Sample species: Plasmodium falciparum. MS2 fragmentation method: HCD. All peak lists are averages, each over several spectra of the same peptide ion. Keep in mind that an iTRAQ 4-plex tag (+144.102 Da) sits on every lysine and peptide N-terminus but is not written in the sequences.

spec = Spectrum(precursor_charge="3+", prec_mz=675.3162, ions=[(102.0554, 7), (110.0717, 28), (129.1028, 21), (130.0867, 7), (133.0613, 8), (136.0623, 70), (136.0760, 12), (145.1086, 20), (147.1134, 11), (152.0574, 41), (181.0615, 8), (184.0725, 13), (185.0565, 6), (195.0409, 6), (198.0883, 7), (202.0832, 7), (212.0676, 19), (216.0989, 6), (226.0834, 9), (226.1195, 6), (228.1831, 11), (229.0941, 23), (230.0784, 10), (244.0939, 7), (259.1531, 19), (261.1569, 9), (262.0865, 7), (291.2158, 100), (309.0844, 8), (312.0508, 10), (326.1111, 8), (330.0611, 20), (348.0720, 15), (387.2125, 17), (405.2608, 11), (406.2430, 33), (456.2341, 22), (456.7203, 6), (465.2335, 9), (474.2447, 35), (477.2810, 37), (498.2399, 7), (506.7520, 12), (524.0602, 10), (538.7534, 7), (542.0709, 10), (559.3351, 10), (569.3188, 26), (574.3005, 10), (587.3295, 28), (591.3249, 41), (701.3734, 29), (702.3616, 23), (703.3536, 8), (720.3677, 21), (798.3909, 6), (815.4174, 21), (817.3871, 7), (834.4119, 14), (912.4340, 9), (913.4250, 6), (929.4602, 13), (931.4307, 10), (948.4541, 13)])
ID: NQSINNNM(ox)NNENADK, 99%
PTMs: oxidation on M8
Elemental formula: C73[13C]6H130N26[15N]2O32S
Calculated mass: 2022.9269 Da
Backbone bonds with an ion: 14 of 14
Fragment ions: 291.2158 [y1], 406.2430 [y2], 477.2810 [y3], 591.3249 [y4], 720.3677 [y5], 834.4119 [y6], 948.4541 [y7], 259.1531 [b1], 387.2125 [b2], 474.2447 [b3], 587.3295 [b4], 701.3734 [b5], 815.4174 [b6], 929.4602 [b7], 574.3005 [y4-NH3], 702.3616 [y5-H2O], 817.3871 [y6-NH3], 931.4307 [y7-NH3], 456.2341 [b3-H2O], 569.3188 [b4-H2O], 798.3909 [b6-NH3], 912.4340 [b7-NH3], 559.3351 [a4], 198.0883 [internal-QS-H2O], 216.0989 [internal-QS], 226.0834 [internal-NE-H2O], 229.0941 [internal-NN], 244.0939 [internal-NE], 262.0865 [internal-NM(ox)], 102.0554 [Imm-E], 145.1086 [whole tag], 703.3536 [y5-H2O iso1], 913.4250 [b7-NH3 iso1]